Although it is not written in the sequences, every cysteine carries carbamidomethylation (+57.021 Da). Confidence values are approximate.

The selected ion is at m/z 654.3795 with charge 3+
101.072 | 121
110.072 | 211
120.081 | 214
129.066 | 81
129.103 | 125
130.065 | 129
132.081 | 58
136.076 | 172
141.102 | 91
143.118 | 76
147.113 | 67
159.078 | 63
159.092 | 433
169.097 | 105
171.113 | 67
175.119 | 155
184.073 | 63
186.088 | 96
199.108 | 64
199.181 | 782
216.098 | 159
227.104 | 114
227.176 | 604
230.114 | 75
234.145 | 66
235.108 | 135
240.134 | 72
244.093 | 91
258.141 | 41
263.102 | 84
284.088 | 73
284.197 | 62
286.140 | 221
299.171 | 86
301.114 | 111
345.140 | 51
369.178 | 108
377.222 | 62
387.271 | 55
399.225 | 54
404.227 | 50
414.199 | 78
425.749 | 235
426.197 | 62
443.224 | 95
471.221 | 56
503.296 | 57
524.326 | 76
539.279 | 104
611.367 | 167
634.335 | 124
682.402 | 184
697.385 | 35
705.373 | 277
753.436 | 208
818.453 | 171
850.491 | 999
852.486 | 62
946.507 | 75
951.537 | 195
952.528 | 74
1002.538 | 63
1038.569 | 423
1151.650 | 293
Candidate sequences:
1. LLIGQDGILSTPAASHVIR (prob. 0.99)
PTMs: none
Theoretical neutral mass: 1960.1106 Da
Mass error: +3.1 ppm
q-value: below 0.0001
From protein: Phosphoglucomutase (NCU10058, Q7SCJ9)
Location: 83-101
Organism: Neurospora crassa
Residues the ladder does not order: I3-G7, V17-I18
Assigned peaks:
101.072 | 121 = immonium Q
110.072 | 211 = immonium H
120.081 | 214 = ?
129.066 | 81 = ?
129.103 | 125 = ?
130.065 | 129 = ?
132.081 | 58 = ?
136.076 | 172 = ?
141.102 | 91 = PA-CO internal
143.118 | 76 = IG-CO internal
147.113 | 67 = ?
159.078 | 63 = AS internal
159.092 | 433 = ?
169.097 | 105 = PA internal
171.113 | 67 = IG internal
175.119 | 155 = y1
184.073 | 63 = ?
186.088 | 96 = GQ internal
199.108 | 64 = TP internal
199.181 | 782 = a2
216.098 | 159 = QD-CO internal
227.104 | 114 = ?
227.176 | 604 = b2
230.114 | 75 = AAS internal
234.145 | 66 = ?
235.108 | 135 = ?
240.134 | 72 = PAA internal
244.093 | 91 = QD internal
258.141 | 41 = ?
263.102 | 84 = ?
284.088 | 73 = ?
284.197 | 62 = LIG internal
286.140 | 221 = DGI internal
299.171 | 86 = IGQ internal
301.114 | 111 = GQD internal
345.140 | 51 = ?
369.178 | 108 = ?
377.222 | 62 = y7^2
387.271 | 55 = y3
399.225 | 54 = DGIL internal
404.227 | 50 = ?
414.199 | 78 = IGQD internal
425.749 | 235 = y8^2
426.197 | 62 = ?
443.224 | 95 = ?
471.221 | 56 = ?
503.296 | 57 = ?
524.326 | 76 = y4
539.279 | 104 = ?
611.367 | 167 = y5
634.335 | 124 = ?
682.402 | 184 = y6
697.385 | 35 = b7
705.373 | 277 = ?
753.436 | 208 = y7
818.453 | 171 = ?
850.491 | 999 = y8
852.486 | 62 = ?
946.507 | 75 = ?
951.537 | 195 = y9
952.528 | 74 = ?
1002.538 | 63 = ?
1038.569 | 423 = y10
1151.650 | 293 = y11

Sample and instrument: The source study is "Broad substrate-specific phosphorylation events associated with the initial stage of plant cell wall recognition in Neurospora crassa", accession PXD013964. The sample originates from Neurospora crassa. Peptides were generated by digestion with trypsin. Acquired on Q Exactive.